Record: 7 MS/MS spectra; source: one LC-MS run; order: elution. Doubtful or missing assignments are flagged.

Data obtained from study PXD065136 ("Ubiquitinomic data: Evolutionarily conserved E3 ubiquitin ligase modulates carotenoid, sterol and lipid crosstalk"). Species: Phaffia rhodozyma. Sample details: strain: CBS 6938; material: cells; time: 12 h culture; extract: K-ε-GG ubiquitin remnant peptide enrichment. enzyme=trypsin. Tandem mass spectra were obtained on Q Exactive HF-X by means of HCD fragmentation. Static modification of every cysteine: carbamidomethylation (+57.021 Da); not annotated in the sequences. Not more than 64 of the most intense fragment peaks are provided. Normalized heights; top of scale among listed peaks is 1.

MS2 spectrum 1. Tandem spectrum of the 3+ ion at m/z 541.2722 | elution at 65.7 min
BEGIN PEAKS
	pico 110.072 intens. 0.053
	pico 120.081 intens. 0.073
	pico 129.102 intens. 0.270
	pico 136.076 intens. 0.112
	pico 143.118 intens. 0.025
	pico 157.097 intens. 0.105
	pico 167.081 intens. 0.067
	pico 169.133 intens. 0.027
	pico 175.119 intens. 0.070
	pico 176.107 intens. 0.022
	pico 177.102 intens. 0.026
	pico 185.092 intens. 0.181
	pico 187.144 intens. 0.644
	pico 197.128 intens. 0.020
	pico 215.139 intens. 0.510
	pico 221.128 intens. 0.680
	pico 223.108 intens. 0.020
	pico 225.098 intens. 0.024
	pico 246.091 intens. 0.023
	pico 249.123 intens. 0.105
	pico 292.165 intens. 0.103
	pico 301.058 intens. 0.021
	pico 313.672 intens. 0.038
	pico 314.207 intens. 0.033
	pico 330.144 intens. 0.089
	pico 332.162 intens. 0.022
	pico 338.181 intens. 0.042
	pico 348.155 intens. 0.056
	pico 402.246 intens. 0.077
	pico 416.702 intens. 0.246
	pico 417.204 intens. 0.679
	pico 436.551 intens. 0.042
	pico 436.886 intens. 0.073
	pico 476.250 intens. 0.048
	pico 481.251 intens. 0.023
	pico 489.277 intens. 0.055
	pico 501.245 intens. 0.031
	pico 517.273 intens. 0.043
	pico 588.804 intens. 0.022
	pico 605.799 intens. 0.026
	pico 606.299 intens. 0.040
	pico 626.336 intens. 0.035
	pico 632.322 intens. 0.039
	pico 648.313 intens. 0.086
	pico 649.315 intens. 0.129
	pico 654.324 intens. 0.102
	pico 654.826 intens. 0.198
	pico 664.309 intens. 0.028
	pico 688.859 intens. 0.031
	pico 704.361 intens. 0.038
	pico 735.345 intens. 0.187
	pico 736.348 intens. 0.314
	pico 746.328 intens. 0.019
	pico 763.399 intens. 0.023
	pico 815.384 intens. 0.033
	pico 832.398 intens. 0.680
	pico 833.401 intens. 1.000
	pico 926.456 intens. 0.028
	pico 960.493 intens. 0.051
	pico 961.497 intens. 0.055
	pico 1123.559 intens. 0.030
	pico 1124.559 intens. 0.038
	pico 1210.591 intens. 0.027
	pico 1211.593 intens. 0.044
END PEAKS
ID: [Carbamyl]-AMLSHIYHHGLSGR, very low, 35%
Fragment ions:
110.072: imm(H)
136.076: imm(Y)
175.119: y_1
246.091: b_2
313.672: y_6++
489.277: y_5
588.804: y_10++
626.336: y_6
632.322: y_11++
688.859: y_12++
763.399: y_7
926.456: y_8

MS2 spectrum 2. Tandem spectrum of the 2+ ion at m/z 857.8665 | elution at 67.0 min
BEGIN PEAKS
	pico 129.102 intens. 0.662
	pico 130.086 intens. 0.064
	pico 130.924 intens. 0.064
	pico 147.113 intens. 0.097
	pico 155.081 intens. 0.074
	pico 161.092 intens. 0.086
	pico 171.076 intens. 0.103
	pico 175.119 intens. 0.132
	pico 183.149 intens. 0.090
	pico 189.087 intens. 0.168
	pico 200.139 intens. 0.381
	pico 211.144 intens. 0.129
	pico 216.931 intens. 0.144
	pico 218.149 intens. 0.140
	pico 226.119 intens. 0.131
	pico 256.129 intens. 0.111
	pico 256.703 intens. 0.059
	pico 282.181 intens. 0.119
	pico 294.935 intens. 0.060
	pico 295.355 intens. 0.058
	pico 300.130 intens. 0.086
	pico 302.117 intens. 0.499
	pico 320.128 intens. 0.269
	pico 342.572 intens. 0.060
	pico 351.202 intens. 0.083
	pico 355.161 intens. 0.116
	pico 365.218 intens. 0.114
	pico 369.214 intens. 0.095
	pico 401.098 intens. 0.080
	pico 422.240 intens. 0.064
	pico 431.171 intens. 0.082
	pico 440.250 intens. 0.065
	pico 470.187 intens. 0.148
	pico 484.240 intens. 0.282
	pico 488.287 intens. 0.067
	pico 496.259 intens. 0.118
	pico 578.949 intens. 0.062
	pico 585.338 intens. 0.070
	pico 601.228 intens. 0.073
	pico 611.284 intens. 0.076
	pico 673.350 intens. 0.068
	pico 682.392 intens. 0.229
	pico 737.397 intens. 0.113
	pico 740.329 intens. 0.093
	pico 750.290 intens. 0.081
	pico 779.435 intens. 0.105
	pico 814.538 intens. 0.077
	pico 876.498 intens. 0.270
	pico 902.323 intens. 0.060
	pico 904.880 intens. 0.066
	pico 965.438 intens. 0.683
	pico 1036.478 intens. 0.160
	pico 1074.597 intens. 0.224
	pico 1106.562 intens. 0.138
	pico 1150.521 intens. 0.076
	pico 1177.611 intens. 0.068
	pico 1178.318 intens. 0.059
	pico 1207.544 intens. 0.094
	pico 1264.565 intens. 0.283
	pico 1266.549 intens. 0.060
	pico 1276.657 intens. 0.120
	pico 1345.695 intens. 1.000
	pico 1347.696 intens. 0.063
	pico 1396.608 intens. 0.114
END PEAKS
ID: TSMMGGNAPQEDMFAK, high, 99%
Precursor mass error: +1.4 ppm; Bond coverage: 13 of 15; Stretches of unproven order: T1-S2, P9-Q10
Fragment ions:
129.102: y_1-H2O
130.086: y_1-NH3
147.113: y_1
161.092: a_2
171.076: b_2-H2O
189.087: b_2
200.139: y_2-H2O
218.149: y_2
300.130: internal GGNA
302.117: b_3-H2O
320.128: b_3
355.161: internal PQE
365.218: y_3
470.187: internal PQED
496.259: y_4
601.228: internal PQEDM
611.284: y_5
740.329: y_6
750.290: b_8
965.438: y_8
1036.478: y_9
1150.521: y_10
1207.544: y_11
1264.565: y_12

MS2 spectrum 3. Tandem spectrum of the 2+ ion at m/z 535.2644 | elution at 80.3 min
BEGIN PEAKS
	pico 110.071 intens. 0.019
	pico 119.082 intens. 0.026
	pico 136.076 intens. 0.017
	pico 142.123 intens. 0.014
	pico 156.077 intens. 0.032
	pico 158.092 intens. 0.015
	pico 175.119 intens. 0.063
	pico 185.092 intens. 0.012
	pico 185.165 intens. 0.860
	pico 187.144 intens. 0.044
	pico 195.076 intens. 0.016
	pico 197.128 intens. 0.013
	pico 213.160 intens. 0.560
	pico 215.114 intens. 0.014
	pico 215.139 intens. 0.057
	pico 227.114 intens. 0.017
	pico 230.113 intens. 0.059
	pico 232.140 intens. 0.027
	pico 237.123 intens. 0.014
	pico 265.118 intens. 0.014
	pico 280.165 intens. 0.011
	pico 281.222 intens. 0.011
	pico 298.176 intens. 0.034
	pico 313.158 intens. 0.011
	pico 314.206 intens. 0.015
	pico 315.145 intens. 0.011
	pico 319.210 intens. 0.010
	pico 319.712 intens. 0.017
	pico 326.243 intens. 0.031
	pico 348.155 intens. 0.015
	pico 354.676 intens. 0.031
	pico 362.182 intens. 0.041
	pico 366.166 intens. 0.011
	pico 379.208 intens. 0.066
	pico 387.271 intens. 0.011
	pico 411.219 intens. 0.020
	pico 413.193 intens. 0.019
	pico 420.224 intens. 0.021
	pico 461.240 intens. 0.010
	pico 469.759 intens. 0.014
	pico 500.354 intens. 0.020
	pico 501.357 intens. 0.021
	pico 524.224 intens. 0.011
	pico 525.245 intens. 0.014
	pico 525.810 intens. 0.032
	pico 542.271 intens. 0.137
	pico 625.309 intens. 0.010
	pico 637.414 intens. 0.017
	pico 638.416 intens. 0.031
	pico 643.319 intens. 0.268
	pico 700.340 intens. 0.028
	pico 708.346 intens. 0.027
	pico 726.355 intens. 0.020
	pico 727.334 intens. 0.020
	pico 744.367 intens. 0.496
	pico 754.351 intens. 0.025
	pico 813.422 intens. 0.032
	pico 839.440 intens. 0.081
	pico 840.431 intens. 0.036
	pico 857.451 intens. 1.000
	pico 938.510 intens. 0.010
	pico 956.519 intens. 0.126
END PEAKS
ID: TQLWQWAH, low, 55%
Fragment ions:
110.071: imm(H)
156.077: y_1
227.114: y_2
230.113: b_2
413.193: y_3
524.224: y_4-NH3
727.334: y_5

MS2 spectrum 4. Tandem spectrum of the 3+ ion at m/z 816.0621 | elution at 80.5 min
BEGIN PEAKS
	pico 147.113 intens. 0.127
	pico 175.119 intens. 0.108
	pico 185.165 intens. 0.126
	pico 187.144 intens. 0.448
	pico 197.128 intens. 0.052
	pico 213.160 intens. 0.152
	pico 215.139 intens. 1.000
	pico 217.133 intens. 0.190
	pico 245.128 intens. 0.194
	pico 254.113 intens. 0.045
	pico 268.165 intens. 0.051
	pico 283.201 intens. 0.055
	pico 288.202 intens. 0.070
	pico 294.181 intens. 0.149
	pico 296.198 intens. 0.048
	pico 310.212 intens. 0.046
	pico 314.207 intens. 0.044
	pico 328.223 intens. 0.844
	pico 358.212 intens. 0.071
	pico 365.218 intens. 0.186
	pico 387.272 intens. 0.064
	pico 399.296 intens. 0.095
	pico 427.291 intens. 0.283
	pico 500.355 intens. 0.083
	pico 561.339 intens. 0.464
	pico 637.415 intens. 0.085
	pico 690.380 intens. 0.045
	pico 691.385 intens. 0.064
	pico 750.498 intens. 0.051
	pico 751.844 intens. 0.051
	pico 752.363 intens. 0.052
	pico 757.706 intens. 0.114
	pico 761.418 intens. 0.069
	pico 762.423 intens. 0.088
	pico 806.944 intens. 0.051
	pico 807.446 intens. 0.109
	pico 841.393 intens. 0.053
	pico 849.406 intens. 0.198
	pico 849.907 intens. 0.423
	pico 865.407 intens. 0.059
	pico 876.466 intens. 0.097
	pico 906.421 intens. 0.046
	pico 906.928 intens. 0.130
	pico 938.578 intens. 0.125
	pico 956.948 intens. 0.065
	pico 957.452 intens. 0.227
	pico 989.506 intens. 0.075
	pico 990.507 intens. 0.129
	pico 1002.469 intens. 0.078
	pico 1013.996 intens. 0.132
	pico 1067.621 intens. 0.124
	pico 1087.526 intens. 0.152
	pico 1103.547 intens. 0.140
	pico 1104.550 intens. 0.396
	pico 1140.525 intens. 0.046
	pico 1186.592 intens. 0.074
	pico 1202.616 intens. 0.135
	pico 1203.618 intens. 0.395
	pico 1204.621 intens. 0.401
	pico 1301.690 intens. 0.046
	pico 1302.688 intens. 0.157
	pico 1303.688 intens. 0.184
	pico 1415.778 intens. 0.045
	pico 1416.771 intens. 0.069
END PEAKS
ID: SSPFLTNPVFN[Deamidated]THHSETEMLR isolated at M+1, low, 50%; alternatively SSPFLTNPVFNTHHSETEMLR isolated at M+2, very low, 30%; alternatively SSPFLTN[Deamidated]PVFNTHHSETEMLR isolated at M+1, very low, 10%
Either deamidation, or the instrument picked a heavier isotope.
Fragment ions (best match):
175.119: y_1
254.113: b_3-H2O
288.202: y_2
751.844: y_12++
757.706: y_19+++
841.393: y_14-NH3++
849.907: y_14++
865.407: y_7
906.928: y_15++
957.452: y_16++
1002.469: y_8
1013.996: y_17++
1087.526: y_18++

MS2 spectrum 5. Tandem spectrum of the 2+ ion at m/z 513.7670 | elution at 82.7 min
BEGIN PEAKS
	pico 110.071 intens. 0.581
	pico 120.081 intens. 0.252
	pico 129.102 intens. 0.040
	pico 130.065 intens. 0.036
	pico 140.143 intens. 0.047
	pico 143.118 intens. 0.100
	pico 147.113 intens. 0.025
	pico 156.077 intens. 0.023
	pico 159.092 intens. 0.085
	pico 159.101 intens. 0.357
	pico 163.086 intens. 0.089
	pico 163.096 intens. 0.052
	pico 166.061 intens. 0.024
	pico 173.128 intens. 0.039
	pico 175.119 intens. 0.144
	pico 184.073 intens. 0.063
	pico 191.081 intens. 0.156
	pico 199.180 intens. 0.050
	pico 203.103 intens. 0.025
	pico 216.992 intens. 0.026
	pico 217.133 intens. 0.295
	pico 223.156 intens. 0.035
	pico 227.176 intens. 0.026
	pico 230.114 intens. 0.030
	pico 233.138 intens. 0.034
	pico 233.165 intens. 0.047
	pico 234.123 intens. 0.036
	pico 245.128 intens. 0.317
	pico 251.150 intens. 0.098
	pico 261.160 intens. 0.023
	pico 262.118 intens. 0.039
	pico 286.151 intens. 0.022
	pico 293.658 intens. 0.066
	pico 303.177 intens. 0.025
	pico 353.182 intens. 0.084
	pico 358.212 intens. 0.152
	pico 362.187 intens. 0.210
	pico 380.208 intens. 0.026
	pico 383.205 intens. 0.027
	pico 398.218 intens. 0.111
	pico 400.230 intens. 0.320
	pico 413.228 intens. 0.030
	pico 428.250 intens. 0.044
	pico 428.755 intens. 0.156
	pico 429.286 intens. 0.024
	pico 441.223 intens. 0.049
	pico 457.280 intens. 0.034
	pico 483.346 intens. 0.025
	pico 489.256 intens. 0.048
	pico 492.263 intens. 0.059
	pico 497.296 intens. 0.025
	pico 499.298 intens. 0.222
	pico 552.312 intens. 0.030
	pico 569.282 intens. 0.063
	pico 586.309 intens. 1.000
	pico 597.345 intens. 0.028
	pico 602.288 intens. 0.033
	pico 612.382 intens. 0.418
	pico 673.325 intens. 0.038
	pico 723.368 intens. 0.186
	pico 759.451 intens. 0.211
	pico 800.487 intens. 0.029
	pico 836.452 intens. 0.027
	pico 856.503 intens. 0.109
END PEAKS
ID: [Carbamyl]-FLHPWQR, fairly high, 85%
Precursor mass error: -0.1 ppm; Bond coverage: 6 of 6; Stretches of unproven order: none
Fragment ions:
110.071: imm(H)
120.081: imm(F)
159.092: imm(W)
163.086: a_1
175.119: y_1
191.081: b_1
223.156: internal LH-CO
251.150: internal LH
286.151: b_2-H2O
293.658: y_4++
303.177: y_2
362.187: y_5++
413.228: a_3
441.223: b_3
489.256: y_3
569.282: y_4-NH3
586.309: y_4
723.368: y_5
836.452: y_6

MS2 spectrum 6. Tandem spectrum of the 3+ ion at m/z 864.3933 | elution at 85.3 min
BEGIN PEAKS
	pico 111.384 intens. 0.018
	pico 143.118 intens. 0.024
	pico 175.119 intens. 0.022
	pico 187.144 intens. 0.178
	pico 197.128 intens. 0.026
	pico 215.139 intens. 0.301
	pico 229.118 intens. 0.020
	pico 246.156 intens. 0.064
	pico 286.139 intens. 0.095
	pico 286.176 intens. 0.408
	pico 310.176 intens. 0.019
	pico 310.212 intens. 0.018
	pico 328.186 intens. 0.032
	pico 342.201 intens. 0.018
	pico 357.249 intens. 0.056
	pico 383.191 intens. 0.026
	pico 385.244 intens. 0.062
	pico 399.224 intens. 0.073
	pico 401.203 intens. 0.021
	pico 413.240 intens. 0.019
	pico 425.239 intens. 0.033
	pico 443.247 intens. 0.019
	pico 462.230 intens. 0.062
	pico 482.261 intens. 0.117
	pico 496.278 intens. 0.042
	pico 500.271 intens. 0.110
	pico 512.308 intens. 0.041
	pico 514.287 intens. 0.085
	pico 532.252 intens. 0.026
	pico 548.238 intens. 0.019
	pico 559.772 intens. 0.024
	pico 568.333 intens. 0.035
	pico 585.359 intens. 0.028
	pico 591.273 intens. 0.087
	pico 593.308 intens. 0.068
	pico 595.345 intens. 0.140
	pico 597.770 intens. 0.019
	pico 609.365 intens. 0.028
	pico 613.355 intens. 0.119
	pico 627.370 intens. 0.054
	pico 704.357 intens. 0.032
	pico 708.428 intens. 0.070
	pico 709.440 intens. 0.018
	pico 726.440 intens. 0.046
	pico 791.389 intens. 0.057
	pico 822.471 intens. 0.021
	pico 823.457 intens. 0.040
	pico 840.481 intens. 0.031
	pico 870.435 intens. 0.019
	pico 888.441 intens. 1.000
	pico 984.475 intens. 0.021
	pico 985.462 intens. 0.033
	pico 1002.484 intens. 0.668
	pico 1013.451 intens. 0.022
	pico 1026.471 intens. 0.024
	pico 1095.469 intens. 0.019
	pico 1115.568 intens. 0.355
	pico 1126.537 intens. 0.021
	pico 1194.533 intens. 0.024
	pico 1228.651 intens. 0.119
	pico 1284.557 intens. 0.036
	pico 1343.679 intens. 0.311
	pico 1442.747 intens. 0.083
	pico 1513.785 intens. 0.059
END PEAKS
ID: VPISGWHGDNMIEESTNMPWYK, fairly high, 85%
Precursor mass error: -1.5 ppm; Bond coverage: 8 of 21; Stretches of unproven order: V1-P2, S4-N10, S15-M18, P19-W20, Y21-K22
Fragment ions:
197.128: b_2
310.176: y_2
310.212: b_3
532.252: b_10++
593.308: y_4
597.770: b_11++
1026.471: y_8
1194.533: b_11
1284.557: y_10

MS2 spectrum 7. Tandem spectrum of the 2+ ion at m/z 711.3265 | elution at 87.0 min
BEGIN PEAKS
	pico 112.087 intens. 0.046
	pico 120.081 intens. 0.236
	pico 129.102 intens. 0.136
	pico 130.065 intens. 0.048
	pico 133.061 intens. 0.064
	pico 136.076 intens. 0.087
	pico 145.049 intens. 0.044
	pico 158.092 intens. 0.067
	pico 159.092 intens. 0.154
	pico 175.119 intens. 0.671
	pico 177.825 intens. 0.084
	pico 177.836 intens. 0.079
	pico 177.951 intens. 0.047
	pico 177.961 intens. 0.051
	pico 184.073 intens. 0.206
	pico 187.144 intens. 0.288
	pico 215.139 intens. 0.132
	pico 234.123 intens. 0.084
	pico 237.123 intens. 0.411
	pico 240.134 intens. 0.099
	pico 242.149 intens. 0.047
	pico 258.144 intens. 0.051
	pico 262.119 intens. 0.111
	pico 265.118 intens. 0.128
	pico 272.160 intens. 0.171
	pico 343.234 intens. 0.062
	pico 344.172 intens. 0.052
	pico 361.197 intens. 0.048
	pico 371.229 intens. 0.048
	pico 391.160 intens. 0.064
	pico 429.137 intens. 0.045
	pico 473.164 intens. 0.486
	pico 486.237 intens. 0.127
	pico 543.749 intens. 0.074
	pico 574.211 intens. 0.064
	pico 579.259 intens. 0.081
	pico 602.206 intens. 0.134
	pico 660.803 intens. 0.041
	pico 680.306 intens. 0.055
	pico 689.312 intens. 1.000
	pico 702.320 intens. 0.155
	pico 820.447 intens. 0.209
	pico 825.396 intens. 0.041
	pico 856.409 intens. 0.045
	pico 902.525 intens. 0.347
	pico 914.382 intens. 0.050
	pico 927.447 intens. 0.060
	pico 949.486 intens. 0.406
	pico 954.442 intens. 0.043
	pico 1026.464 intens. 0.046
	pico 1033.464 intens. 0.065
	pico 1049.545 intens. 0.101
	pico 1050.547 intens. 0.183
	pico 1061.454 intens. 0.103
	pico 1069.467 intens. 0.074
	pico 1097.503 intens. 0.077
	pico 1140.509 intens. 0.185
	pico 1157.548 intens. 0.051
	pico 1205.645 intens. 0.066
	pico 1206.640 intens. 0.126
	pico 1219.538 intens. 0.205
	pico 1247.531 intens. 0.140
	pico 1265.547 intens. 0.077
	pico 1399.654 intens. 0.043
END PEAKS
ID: TYADEGLAAFWR + a sodium ion in place of a proton (+21.982 Da) (site open), fairly high, 90%
Fragment ions:
112.087: imm(R-NH3)
120.081: imm(F)
136.076: imm(Y)
158.092: y_1-NH3
159.092: imm(W)
175.119: y_1
237.123: a_2
242.149: internal GLA
265.118: b_2
344.172: y_2-NH3
361.197: y_2
473.164: b_4
543.749: y_9++
574.211: a_5
602.206: b_5
660.803: y_11++
702.320: p-H2O++
820.447: y_7
914.382: b_9
949.486: y_8
1033.464: a_10
1061.454: b_10
1069.467: y_9-NH3
1140.509: y_10-NH3
1219.538: a_11
1247.531: b_11